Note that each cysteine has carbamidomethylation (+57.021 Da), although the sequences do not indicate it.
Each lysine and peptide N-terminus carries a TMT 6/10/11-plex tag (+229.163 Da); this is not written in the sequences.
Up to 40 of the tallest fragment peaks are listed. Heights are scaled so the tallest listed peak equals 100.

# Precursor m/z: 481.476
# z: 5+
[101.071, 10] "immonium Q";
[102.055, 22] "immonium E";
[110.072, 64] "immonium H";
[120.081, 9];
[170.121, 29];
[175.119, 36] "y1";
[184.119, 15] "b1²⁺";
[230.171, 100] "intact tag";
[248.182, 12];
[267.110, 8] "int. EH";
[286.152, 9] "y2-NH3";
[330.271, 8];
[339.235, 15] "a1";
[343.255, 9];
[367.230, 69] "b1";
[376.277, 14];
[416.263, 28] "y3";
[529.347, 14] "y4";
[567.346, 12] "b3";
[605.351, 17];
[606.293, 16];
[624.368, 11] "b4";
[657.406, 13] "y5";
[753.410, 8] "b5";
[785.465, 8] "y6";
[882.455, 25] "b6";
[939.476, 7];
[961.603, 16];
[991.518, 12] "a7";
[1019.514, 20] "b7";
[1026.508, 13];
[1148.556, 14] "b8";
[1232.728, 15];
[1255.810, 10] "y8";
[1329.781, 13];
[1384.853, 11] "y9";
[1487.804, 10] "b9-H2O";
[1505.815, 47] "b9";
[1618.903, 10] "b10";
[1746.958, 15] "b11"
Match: HLSGEEHEKLQQLLQR
Confidence: 99%
Matched intensity: 78%; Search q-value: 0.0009; Source protein: Ribosomal RNA processing protein 36 homolog (RRP36, Q96EU6); Protein positions: 159-174; Measured neutral mass: 2402.344 Da; Order not fixed by the main ion series: L2-S3, L14-Q15

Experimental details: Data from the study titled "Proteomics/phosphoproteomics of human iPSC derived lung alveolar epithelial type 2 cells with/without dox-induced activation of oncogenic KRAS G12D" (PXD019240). The sample analysed here came from Homo sapiens. The sample: strain: iPSC line with NKX2-1 GFP and SFTPC tdTomato reporters; material: iPSC-derived alveolar epithelial type 2 cells; genotype: doxycycline-inducible KRAS G12D in AAVS1; extract: whole proteome; tmt mix: doxycycline vs vehicle. Protease: trypsin. The instrument in this experiment was Q Exactive HF-X. The software merged each recognised isotope cluster into one peak at charge 1.